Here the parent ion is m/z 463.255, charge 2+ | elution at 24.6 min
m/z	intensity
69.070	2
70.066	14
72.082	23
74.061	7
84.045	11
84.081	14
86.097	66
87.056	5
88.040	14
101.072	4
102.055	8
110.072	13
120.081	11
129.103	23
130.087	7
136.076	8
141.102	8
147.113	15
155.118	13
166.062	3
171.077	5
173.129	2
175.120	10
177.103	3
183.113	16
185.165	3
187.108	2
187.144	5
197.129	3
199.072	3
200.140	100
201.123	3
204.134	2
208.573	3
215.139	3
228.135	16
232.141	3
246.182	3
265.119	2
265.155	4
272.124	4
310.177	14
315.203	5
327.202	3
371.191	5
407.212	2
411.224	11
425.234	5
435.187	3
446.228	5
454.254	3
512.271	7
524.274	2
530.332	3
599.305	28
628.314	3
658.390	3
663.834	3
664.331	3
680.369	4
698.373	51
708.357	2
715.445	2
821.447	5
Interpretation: NIVSTTYK
How sure: firm, 99%
Mods: none; Bonds covered: 6 of 7; Observed mass: 924.495 Da; Order taken from the database: N1-I2
Assignments:
y1 147.11
y2 310.18
y3 411.22
y4 512.27
y5 599.31
y6 698.37
b2 228.14
b3 327.20
y1-H2O 129.10
y1-NH3 130.09
a1 87.06
a2 200.14
internal VS 187.11
internal TY 265.12
Imm-V 72.08
Imm-T 74.06
Imm-K-NH3 84.08
Imm-L/I 86.10
Imm-Y 136.08

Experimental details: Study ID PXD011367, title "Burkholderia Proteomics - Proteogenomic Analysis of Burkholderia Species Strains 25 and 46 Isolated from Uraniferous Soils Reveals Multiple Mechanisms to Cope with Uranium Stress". Taxonomy: Burkholderia sp. H5.7(2011). Cell pellets lysed in SDS buffer with freeze-thaw and bead beating; SDS-PAGE lanes cut into four sections, in-gel trypsin digestion; nanoLC C18 60 min gradient, Q Exactive HF data-dependent MS/MS; three technical replicates. Recorded for this sample: strain: SRS-46; genome: SAMN08567954; material: cells; treatment: untreated (no uranium); dose: 0 µM uranium; time: 1 day; medium: 4 M medium with 0.04% yeast extract. The digestion used trypsin.